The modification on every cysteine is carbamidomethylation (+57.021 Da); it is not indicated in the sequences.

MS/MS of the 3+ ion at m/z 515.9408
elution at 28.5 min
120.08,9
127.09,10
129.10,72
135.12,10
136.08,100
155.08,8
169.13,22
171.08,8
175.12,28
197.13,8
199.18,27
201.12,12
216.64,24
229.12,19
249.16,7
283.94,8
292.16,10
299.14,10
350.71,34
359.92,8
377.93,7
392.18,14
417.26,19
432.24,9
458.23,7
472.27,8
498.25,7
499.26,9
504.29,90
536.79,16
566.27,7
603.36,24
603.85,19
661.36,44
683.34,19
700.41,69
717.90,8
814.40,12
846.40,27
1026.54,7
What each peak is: y1 +R at 175.12; y4 +GGK at 417.26; y5 +S at 504.29; y6 +V at 603.36; y7 +P at 700.41; y7^2 at 350.71; y8^2 +Y at 432.24; y9 +Y at 1026.54; b2 +YK at 292.16; b5 +VEY at 683.34; b6 +Y at 846.40; int PV-CO at 169.13; int PV at 197.13; int VE-CO at 201.12; int VE at 229.12; int VEY at 392.18; immonium Y at 136.08
Shortlist:
  YKVEYYPVSGGKR, near certain
Modified residues: none
Theoretical neutral mass: 1544.7987 Da
Precursor mass error: +1.2 ppm
Intensity explained: 60%
Bonds covered: 8 of 12
Protein: Collagen alpha-1(XII) chain (Col12a1, Q60847)
Position in protein: 1415-1427
Species: Mus musculus
Observed mass: 1544.801 Da

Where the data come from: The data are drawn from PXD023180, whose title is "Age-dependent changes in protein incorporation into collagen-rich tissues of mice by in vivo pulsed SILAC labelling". Sample origin: Mus musculus. Recorded for this sample: treatment: pulsed SILAC heavy lysine diet. Digest: trypsin. Fragmentation was done with HCD.